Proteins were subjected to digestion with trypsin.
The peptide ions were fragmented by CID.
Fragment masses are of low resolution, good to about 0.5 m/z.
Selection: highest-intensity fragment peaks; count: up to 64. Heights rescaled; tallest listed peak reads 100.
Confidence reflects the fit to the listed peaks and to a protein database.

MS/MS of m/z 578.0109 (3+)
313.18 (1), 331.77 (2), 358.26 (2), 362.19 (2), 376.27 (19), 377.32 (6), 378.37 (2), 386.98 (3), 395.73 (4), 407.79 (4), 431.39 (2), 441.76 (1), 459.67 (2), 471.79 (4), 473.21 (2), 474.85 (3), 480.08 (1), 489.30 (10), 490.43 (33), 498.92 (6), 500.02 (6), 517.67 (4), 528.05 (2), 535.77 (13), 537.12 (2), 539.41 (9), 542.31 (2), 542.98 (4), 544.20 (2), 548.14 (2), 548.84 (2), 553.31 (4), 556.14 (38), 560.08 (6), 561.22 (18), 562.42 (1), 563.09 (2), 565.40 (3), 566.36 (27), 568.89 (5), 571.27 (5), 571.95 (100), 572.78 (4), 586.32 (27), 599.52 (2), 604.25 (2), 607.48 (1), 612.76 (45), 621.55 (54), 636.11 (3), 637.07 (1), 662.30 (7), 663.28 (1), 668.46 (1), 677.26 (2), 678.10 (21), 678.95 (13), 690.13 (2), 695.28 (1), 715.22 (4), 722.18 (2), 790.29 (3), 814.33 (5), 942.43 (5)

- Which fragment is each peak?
  571.95 is precursor-H2O^3, 621.55 is b(9)^2, 612.76 is b(9)-H2O^2, 490.43 is y(2), 586.32 is b(8)^2, 376.27 is y(1), 561.22 is y(3), 535.77 is b(7)^2, 662.30 is y(4), 377.32 is y(1) iso1, 942.43 is b(6), 814.33 is b(5), 407.79 is b(5)^2, 471.79 is b(6)^2, 395.73 is y(5)^2, 715.22 is b(4), 790.29 is y(5), 459.67 is y(6)^2, 562.42 is y(3) iso1, 663.28 is y(4) iso1

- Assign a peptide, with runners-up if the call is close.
  (tmt)-IVIC(cam)VQQTANK(tmt)
ID confidence: secure
Alternative assignments: -